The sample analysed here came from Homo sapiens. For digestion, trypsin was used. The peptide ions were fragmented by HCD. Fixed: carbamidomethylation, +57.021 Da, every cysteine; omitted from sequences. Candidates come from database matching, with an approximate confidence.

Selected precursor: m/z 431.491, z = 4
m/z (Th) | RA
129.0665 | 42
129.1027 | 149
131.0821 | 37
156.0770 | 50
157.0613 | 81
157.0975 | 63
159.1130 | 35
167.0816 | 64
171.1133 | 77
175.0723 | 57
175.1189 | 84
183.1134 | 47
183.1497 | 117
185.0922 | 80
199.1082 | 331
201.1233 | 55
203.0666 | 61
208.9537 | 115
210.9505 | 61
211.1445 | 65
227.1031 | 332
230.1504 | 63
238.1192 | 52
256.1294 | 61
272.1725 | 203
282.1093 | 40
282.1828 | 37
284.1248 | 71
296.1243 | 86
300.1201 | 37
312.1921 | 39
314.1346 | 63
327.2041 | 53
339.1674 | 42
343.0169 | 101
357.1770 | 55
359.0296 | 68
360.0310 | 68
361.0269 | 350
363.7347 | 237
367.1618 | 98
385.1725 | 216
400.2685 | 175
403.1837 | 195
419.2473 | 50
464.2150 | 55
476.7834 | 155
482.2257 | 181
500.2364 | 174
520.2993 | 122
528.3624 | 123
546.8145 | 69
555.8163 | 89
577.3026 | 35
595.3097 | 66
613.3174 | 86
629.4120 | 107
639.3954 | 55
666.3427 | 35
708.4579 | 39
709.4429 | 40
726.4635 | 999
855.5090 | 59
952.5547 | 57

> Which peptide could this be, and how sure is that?
N[+0.9840]SVTPLASPEPTKKPR 0.99

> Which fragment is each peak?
{"y1": 175.1189, "y2": 272.1725, "y3": 400.2685, "y4": 528.3624, "y5": 629.4120, "y6": 726.4635, "y6++": 363.7347, "y7": 855.5090, "y8": 952.5547, "y8++": 476.7834, "y9++": 520.2993, "y10++": 555.8163, "b2": 203.0666, "b4": 403.1837, "b5": 500.2364, "b6": 613.3174, "y6-H2O": 708.4579, "y6-NH3": 709.4429, "y7-H2O++": 419.2473, "y10-H2O++": 546.8145, "b3-H2O": 284.1248, "b4-H2O": 385.1725, "b5-H2O": 482.2257, "b6-H2O": 595.3097, "b7-H2O": 666.3427, "a2": 175.0723, "int SP-CO": 157.0975, "int SP-H2O": 167.0816, "int TP-CO": 171.1133, "int VT-H2O": 183.1134, "int PL-CO": 183.1497, "int SP": 185.0922, "int TP": 199.1082, "int VT": 201.1233, "int PL": 211.1445, "int PE": 227.1031, "int TK": 230.1504, "int ASP-H2O": 238.1192, "int ASP": 256.1294, "int PLA": 282.1828, "int SPE-H2O": 296.1243, "int TPL": 312.1921, "int SPE": 314.1346, "int PTK": 327.2041}

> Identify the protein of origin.
6-phosphofructo-2-kinase/fructose-2,6-bisphosphatase 3 (PFKFB3, Q16875), residues 460 to 475.

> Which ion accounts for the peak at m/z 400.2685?
The ion at m/z 400.2685 is y3, corresponding to the last 3 residues (KPR), charge 1+.